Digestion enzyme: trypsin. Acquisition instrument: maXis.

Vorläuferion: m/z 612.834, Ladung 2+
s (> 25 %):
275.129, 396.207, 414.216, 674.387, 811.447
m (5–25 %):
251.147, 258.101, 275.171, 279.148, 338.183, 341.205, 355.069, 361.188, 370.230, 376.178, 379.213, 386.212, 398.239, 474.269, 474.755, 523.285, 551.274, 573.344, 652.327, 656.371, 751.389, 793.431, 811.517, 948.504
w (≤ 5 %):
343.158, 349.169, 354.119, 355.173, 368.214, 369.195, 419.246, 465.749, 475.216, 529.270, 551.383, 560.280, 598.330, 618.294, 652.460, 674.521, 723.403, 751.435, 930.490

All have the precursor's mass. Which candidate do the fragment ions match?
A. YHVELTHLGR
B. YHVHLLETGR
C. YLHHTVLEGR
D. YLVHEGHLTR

Candidate C: YLHHTVLEGR. Matched ions (b and y): 0 for A, 0 for B, 11 for C and 2 for D.

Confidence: firm, 99%
Annotated peaks: b3 = 414.216, y6 = 674.387, y7 = 811.447, b3-18 = 396.207, int HH = 275.129, b4 = 551.274, y4 = 474.269, y5 = 573.344, y6-18 = 656.371, y3 = 361.188, y7-18 = 793.431, b5 = 652.327, a3 = 386.212, int HTV = 338.183, y8 = 948.504, b6 = 751.389, int HHT = 376.178, y8^2 = 474.755, y8-18^2 = 465.749, a6 = 723.403, y8-18 = 930.490